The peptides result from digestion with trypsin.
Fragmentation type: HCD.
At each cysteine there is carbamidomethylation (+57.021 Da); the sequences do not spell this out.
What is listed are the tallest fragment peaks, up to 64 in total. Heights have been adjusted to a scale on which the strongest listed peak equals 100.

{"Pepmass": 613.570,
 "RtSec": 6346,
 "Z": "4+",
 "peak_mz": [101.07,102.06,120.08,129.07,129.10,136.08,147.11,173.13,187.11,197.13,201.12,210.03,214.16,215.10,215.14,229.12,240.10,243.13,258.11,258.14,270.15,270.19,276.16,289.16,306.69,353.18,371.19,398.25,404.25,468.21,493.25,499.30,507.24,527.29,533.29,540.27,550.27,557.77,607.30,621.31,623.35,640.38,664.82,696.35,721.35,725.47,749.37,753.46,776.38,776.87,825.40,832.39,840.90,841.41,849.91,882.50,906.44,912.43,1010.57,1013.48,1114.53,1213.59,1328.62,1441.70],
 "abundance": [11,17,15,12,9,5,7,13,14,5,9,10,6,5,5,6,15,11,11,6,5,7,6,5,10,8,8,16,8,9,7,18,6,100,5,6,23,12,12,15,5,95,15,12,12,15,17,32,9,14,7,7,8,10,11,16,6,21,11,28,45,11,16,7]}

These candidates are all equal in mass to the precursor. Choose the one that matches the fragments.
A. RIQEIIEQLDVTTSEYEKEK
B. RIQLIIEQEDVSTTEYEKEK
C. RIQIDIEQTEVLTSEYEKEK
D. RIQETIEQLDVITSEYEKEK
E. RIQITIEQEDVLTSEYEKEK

A fits best. Matched b and y ions per candidate: 26 for A, 14 for B, 11 for C, 12 for D and 13 for E.

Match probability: 0.99
Identified fragments: 147.11 y1 | 276.16 y2 | 404.25 y3 | 533.29 y4 | 696.35 y5 | 825.40 y6 | 912.43 y7 | 1013.48 y8 | 507.24 y8++ | 1114.53 y9 | 557.77 y9++ | 1213.59 y10 | 607.30 y10++ | 1328.62 y11 | 664.82 y11++ | 1441.70 y12 | 721.35 y12++ | 849.91 y14++ | 906.44 y15++ | 270.19 b2 | 398.25 b3 | 527.29 b4 | 640.38 b5 | 753.46 b6 | 882.50 b7 | 1010.57 b8 | 129.10 y1-H2O | 258.14 y2-H2O | 776.38 y13-H2O++ | 776.87 y13-NH3++ | 840.90 y14-H2O++ | 623.35 b5-NH3 | 499.30 a4 | 725.47 a6 | 187.11 DV-CO internal | 215.10 DV internal | 215.14 EI-CO internal | 229.12 LD internal | 240.10 QE-H2O internal | 243.13 EI internal | 258.11 QE internal | 353.18 IQE-H2O internal | 371.19 IQE internal | 101.07 Q immonium | 102.06 E immonium | 136.08 Y immonium | 841.41 y14-H2O++ M+1
Another precursor seems to contribute: SISISVAGGGGGFGAAGGFGGR/3 at m/z 613.64, with 201.12 b2 | 289.16 y3 | 493.25 y5 | 550.27 y6 | 621.31 y7 | 749.37 y9